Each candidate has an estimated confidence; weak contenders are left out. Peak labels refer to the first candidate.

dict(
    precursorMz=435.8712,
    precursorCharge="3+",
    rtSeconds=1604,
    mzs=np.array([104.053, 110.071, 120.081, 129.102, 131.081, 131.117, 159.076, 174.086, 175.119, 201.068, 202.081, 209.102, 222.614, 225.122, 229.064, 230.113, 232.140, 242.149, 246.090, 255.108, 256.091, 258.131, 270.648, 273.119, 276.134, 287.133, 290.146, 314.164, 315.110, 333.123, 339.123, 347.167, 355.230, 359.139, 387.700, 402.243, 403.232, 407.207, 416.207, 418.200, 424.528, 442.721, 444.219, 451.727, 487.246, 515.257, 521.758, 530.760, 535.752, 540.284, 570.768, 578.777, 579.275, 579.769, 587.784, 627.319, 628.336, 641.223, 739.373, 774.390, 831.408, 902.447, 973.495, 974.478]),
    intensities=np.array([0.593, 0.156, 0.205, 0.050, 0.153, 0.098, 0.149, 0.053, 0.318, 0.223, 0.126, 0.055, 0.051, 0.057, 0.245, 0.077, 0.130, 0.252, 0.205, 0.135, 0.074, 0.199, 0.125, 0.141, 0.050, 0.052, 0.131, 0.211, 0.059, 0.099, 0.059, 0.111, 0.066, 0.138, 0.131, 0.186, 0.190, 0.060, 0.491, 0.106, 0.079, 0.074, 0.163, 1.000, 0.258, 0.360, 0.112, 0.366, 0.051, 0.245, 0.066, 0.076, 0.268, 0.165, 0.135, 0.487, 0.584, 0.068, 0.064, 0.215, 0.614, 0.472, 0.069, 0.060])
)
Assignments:
m/z 175.119: y1
m/z 290.146: y2
m/z 403.232: y3
m/z 540.284: y4
m/z 270.648: y4^2+
m/z 627.319: y5
m/z 314.164: y5^2+
m/z 774.390: y6
m/z 387.700: y6^2+
m/z 831.408: y7
m/z 416.207: y7^2+
m/z 902.447: y8
m/z 451.727: y8^2+
m/z 973.495: y9
m/z 487.246: y9^2+
m/z 530.760: y10^2+
m/z 587.784: y11^2+
m/z 246.090: b2
m/z 333.123: b3
m/z 273.119: y2-NH3
m/z 407.207: y7-H2O^2+
m/z 442.721: y8-H2O^2+
m/z 521.758: y10-H2O^2+
m/z 578.777: y11-H2O^2+
m/z 579.275: y11-NH3^2+
m/z 229.064: b2-NH3
m/z 315.110: b3-H2O
m/z 131.081: internal-SA-CO
m/z 159.076: internal-SA
m/z 174.086: internal-NS-CO
m/z 202.081: internal-NS
m/z 230.113: internal-SAA
m/z 276.134: internal-AGF
m/z 287.133: internal-SAAG
m/z 104.053: M immonium
m/z 110.071: H immonium
m/z 120.081: F immonium
ID: MNSAAGFSHLDR, near certain, 99%
Mods: none | Share of listed intensity explained: 70% | Bonds covered: 11 of 11 | Measured neutral mass: 1304.592 Da | Order not shown by the fragments: none

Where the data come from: Fragmentation used: HCD. These are synthetic peptides, not a digest.